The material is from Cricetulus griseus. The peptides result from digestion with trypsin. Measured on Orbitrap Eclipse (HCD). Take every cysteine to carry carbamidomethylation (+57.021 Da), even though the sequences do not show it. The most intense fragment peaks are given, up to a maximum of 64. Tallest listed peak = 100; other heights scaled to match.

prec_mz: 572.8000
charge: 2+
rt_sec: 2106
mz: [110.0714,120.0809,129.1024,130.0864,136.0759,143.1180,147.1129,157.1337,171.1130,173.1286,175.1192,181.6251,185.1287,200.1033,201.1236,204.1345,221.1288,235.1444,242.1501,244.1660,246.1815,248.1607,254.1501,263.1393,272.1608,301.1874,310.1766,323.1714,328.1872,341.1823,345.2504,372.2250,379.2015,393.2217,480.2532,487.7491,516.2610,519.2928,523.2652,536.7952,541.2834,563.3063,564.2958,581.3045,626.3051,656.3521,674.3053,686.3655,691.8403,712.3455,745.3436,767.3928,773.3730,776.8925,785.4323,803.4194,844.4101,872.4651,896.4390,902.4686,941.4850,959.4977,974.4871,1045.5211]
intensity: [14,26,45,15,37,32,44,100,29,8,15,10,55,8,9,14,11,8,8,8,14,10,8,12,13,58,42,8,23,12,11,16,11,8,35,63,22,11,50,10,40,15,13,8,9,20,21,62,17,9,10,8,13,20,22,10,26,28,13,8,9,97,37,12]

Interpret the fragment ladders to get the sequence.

Neutral precursor mass: 1143.585 Da, from m/z 572.8000 at charge 2+.

Series: y; read from: C-terminus; start: water plus a proton (19.018):
y1 147.1129: +128.0951 = K
y2 204.1345: +57.0216 = G
y3 301.1874: +97.0529 = P
y4 372.2250: +71.0376 = A
y5 519.2928: +147.0678 = F
y6 656.3521: +137.0593 = H
y7 803.4194: +147.0673 = F
y9 974.4871: +171.0677 = a gap that fits G + N (order open)
y10 1045.5211: +71.0340 = A
From the final y ion to the whole peptide (MH+): 99.07 = V

The b series is read from the N-terminus and starts from a proton (1.007):
b2 171.1130: +170.1057 = a gap that fits A + V, or G + L/I (order open)
b? 626.3051: +455.1921 = an unread stretch
b? 773.3730: +147.0679 = F
b? 844.4101: +71.0371 = A
Final b -> MH+ less water: 282.17 = an unread stretch

From these steps alone: VA[gap 171.0677]FHFAPGK.

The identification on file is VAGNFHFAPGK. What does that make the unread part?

GN accounts for the 171.0677 gap (calc. 171.064).
Peptide mass: 1143.583 Da (calculated).

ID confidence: 99%
Peaks accounted for: y9²⁺ at 487.7491; y3 at 301.1874; y10²⁺ at 523.2652; y1-H2O at 129.1024; y1 at 147.1129; y9 at 974.4871; a2 at 143.1180; b2 at 171.1130; b8 at 844.4101; immonium F at 120.0809; y6 at 656.3521; y4 at 372.2250; y1-NH3 at 130.0864; y2 at 204.1345; immonium H at 110.0714; b7 at 773.3730; y10 at 1045.5211; y5 at 519.2928; y7 at 803.4194; b6 at 626.3051